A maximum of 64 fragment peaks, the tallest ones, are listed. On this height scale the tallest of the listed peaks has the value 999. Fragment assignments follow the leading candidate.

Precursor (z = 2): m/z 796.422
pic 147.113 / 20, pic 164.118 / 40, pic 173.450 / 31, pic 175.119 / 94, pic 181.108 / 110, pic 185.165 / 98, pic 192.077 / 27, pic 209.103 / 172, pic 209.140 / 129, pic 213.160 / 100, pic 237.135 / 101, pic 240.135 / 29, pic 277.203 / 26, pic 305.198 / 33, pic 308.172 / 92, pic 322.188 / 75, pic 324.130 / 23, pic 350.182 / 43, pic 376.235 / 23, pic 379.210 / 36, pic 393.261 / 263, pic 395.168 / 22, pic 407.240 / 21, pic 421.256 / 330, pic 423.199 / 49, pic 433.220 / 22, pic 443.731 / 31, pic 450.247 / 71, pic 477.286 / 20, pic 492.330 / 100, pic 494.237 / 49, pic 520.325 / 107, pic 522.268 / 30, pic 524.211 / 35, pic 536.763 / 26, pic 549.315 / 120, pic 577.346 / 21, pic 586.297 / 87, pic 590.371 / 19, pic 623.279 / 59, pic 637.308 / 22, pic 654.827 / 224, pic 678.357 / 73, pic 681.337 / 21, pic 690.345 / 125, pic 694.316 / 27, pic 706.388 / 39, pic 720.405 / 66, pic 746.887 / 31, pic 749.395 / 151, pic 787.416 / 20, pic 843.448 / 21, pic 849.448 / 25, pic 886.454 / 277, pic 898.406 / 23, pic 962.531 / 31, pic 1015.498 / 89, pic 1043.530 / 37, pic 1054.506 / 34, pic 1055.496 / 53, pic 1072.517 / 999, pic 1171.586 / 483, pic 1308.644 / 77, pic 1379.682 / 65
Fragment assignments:
- 175.119: y1
- 322.188: y2
- 379.210: y3
- 450.247: y4
- 549.315: y5
- 678.357: y6
- 749.395: y7
- 886.454: y8
- 443.731: y8++
- 1015.498: y9
- 1072.517: y10
- 536.763: y10++
- 1171.586: y11
- 586.297: y11++
- 1308.644: y12
- 654.827: y12++
- 1379.682: y13
- 690.345: y13++
- 746.887: y14++
- 213.160: b2
- 421.256: b4
- 520.325: b5
- 577.346: b6
- 706.388: b7
- 843.448: b8
- 1043.530: b10
- 522.268: b10++
- 433.220: y4-NH3
- 1054.506: y10-H2O
- 1055.496: y10-NH3
- 681.337: y13-H2O++
- 185.165: a2
- 393.261: a4
- 492.330: a5
- 787.416: parent-H2O++
- 181.108: internal AH-CO
- 209.103: internal AH
- 209.140: internal HV-CO
- 237.135: internal HV
- 308.172: internal AHV
- 324.130: internal GEH
- 395.168: internal GEHA
- 423.199: internal HVGE
Candidates:
#1 VLAHVGEHAEVAGFR (confidence 0.99)
Chemical formula: C71H110N22O20 | Monoisotopic mass: 1590.8267 Da | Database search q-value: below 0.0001

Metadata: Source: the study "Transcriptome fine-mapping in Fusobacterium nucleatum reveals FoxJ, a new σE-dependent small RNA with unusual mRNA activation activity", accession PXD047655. Species of origin: Fusobacterium nucleatum subsp. nucleatum ATCC 23726. Experimental condition: strain: ATCC 23726; material: cells; genome: NZ_CP028109.1. Cleaved with trypsin. Recorded with HCD fragmentation (instrument: Orbitrap Fusion).